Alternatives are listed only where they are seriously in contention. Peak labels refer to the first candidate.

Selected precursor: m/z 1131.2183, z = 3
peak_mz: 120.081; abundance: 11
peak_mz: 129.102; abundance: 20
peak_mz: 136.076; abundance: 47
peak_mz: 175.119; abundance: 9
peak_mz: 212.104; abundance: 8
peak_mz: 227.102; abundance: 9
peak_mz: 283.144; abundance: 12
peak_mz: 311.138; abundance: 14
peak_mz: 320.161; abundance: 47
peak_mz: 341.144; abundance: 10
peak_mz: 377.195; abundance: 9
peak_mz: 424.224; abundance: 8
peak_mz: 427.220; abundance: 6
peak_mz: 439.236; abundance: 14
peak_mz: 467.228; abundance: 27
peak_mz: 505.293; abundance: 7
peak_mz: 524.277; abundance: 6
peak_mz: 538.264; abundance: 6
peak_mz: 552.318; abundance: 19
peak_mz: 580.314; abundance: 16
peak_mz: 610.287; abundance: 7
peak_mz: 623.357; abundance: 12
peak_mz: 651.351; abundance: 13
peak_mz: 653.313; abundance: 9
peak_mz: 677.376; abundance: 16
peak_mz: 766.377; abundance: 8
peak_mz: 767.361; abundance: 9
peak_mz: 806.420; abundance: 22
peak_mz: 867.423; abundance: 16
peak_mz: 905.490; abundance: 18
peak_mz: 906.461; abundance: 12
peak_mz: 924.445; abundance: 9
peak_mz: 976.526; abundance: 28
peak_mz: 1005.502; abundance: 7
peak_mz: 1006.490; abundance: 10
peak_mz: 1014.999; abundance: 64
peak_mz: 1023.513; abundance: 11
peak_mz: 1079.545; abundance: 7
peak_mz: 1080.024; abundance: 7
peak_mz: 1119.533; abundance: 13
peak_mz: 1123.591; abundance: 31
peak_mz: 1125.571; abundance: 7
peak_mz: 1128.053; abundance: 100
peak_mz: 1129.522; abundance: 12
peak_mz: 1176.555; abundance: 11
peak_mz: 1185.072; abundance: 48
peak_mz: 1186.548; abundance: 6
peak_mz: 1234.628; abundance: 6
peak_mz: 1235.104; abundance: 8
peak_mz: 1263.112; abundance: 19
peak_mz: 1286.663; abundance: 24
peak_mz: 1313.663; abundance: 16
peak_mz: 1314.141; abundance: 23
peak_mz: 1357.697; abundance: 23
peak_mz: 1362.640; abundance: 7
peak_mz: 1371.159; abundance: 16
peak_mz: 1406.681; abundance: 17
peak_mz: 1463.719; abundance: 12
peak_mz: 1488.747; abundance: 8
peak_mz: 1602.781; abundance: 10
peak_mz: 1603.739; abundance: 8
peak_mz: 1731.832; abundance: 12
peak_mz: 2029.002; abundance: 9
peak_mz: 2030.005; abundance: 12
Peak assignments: 175.119 is y1, 377.195 is y3, 505.293 is y4, 677.376 is y6, 806.420 is y7, 905.490 is y8, 976.526 is y9, 1123.591 is y10, 1286.663 is y11, 1357.697 is y12, 1488.747 is y13, 1602.781 is y14, 1731.832 is y15, 2029.002 is y18, 1014.999 is y18²⁺, 1128.053 is y20²⁺, 1185.072 is y21²⁺, 1263.112 is y23²⁺, 1371.159 is y25²⁺, 1406.681 is y26²⁺, 320.161 is b3, 467.228 is b4, 580.314 is b5, 651.351 is b6, 766.377 is b7, 867.423 is b8, 924.445 is b9, 1023.513 is b10, 1234.628 is b12, 1006.490 is y18-NH3²⁺, 1176.555 is y21-NH3²⁺, 1362.640 is y25-NH3²⁺, 1005.502 is b10-H2O, 1119.533 is b11-H2O, 129.102 is a2, 439.236 is a4, 552.318 is a5, 623.357 is a6, 212.104 is internal-NP, 227.102 is internal-PE, 283.144 is internal-YF-CO, 311.138 is internal-YF, 341.144 is internal-NPE, 424.224 is internal-YFL, 427.220 is internal-EPTV, 653.313 is internal-PEPTVE, 120.081 is imm. F, 136.076 is imm. Y, 2030.005 is y18 13C
Leading candidate: GVYFLADTGVNPEPTVENMAYFAVETAKMAR (confidence 99%)
Precursor error: +2.0 ppm; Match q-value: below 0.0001; Precursor neutral mass: 3390.633 Da

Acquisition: Origin (species): Akkermansia muciniphila ATCC BAA-835. Conditions of this sample: strain: MucT (ATCC BAA-835); material: cells; medium: basal medium; treatment: vehicle control; time: 21 h. Digestion enzyme: trypsin. Instrument: Orbitrap Exploris 480; fragmentation: HCD.